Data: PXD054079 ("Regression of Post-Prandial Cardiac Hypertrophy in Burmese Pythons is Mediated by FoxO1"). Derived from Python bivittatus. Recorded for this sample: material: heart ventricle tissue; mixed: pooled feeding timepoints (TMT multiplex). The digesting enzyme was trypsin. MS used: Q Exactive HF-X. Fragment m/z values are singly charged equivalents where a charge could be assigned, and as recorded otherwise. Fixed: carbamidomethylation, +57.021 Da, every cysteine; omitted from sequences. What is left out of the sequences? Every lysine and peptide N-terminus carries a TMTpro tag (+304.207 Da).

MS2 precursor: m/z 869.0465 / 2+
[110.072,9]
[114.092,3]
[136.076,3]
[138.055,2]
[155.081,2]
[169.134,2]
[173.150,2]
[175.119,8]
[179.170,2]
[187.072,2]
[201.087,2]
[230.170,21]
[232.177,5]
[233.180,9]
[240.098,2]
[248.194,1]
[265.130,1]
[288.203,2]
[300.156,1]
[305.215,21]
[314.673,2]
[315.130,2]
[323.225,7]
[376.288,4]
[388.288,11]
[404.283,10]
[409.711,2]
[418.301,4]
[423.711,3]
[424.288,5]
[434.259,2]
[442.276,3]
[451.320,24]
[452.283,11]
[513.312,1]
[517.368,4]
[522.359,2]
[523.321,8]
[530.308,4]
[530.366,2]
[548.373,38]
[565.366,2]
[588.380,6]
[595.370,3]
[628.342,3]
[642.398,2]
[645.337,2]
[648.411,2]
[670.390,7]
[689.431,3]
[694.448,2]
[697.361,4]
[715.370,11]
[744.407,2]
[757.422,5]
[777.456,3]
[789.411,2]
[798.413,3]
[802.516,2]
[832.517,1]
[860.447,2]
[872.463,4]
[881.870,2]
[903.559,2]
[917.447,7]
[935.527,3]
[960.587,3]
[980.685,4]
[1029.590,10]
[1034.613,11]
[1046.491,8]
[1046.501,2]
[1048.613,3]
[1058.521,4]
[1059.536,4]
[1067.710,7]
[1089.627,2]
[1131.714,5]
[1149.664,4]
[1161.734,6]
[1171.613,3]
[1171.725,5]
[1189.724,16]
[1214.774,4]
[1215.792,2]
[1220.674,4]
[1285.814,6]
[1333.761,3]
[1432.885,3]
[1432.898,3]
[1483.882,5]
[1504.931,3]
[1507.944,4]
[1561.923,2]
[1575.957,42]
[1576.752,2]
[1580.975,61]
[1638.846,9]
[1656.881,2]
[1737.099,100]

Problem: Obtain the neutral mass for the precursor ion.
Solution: 1736.078 Da, found by subtracting 1.00728 from the m/z and multiplying the difference by 2.

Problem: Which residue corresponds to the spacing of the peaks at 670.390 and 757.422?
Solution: Difference 87.032, in line with serine (S) (residue mass 87.032).

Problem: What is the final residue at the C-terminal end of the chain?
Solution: Lysine, written K.

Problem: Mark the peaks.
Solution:
precursor	1737.099
y_2	548.373
y_1	451.320
cleaved tag	305.215
b_5	1189.724
b_1	452.283
b_2	523.321
b_3	670.390
y_4	1067.710
y_6	1285.814
a_5	1161.734
a_1	424.288
b_4	757.422
y_3	980.685
y_5	1214.774
b_5^2+	595.370
a_3	642.398
y_2-18	530.366

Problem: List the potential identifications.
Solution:
1. FAFSKPK (confident, 99%)

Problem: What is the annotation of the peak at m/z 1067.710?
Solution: m/z: 1067.710 | Ion: y_4 | Description: the last 4 residues (SKPK), charge 1+

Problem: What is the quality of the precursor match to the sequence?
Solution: The computed m/z is 869.0476; the error is therefore -1.3 ppm.

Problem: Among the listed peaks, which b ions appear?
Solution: b1, b2, b3, b4 and b5.

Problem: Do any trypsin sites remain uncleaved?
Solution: Zero missed sites.